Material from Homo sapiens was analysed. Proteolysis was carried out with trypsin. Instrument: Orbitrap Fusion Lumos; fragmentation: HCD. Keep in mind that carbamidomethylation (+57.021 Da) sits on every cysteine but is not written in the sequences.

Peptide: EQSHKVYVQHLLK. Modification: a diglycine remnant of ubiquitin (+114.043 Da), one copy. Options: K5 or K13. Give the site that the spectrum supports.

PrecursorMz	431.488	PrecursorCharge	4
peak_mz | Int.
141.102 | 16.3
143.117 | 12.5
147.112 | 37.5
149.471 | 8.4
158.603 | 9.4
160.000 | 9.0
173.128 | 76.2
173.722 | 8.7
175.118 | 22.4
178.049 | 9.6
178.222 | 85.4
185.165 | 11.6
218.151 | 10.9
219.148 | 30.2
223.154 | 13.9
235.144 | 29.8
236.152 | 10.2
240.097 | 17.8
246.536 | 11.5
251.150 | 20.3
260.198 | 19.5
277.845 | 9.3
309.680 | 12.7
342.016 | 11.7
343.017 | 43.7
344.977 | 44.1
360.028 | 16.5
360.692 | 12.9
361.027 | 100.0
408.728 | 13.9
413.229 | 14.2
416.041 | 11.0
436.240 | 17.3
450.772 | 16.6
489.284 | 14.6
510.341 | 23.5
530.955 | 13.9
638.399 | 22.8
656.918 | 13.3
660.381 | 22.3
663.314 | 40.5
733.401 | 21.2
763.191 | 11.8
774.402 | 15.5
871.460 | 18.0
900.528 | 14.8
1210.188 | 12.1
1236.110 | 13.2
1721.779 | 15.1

A fit to y1 at 147.112, y4 at 510.341 and y5 at 638.399 is obtained with K5 and not with K13. The site is K5, that is, EQSHK[+114.0429]VYVQHLLK.

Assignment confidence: very strong
Peak annotations: 147.11 [y1]; 260.20 [y2]; 510.34 [y4]; 638.40 [y5]; 900.53 [y7]; 450.77 [y7^2]; 489.28 [y11^3]; 240.10 [b2-H2O]